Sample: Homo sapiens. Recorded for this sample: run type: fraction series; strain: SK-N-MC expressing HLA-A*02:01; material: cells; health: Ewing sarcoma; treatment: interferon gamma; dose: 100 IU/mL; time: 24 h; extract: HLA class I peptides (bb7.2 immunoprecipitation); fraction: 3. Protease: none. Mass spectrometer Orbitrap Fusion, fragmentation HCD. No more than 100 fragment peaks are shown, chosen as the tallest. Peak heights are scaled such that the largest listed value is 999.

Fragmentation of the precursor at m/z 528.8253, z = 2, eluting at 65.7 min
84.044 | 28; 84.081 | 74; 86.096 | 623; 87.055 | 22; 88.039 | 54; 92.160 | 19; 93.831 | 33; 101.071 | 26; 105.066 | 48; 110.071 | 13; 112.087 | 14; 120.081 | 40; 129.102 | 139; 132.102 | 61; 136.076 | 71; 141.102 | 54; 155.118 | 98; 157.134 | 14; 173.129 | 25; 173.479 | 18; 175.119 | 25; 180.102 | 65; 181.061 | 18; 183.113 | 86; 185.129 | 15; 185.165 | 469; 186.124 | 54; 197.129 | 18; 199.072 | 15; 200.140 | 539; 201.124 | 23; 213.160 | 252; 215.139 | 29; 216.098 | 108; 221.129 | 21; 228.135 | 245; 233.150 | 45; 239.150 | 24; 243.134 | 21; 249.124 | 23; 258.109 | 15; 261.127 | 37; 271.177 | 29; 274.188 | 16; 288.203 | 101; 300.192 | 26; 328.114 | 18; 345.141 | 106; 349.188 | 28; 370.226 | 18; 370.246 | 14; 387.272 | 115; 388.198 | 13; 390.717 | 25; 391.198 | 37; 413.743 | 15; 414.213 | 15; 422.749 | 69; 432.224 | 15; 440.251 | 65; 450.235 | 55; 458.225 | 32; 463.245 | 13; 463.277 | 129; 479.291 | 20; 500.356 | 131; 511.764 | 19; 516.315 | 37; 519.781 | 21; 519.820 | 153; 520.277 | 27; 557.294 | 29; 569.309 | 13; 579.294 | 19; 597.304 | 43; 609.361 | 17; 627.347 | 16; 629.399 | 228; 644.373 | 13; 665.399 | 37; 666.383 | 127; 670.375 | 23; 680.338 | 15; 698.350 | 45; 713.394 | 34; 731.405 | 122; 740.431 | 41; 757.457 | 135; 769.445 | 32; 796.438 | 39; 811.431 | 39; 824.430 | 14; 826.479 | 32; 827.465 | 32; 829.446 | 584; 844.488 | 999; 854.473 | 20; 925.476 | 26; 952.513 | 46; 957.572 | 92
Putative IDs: {"VLSQEIVRL": 0.99}
Modified residues: none
Molecular formula: C47H85N13O14
Bond coverage: 8 of 8
Source protein: GRIP1-associated protein 1 (GRIPAP1, Q4V328)
Position in protein: 815-823
Taxon: Homo sapiens
Measured neutral mass: 1055.636 Da
Fragment ions:
  84.044 imm. E-H2O
  86.096 imm. L/I
  101.071 imm. Q
  112.087 imm. R-NH3
  132.102 y1
  173.129 internal LS-CO
  183.113 internal LS-H2O
  185.165 a2
  201.124 internal LS
  213.160 b2
  215.139 internal EI-CO
  216.098 internal SQ
  243.134 internal EI
  258.109 internal QE
  271.177 y2-NH3
  288.203 y2
  300.192 b3
  345.141 internal SQE
  370.226 y6-H2O^2+
  370.246 y3-NH3
  387.272 y3
  413.743 y7-H2O^2+
  422.749 y7^2+
  458.225 internal LSQE
  463.277 b8^2+
  479.291 y8^2+
  500.356 y4
  519.820 prec-H2O^2+
  557.294 b5
  629.399 y5
  670.375 b6
  740.431 y6-NH3
  757.457 y6
  769.445 b7
  826.479 y7-H2O
  827.465 y7-NH3
  844.488 y7
  957.572 y8
Probably co-isolated: NIYGKTFTL/2 at m/z 528.79, with b2 228.135, y2 233.150, b3 391.198, y5 609.361, y6 666.383, b7 824.430, y7 829.446, b8 925.476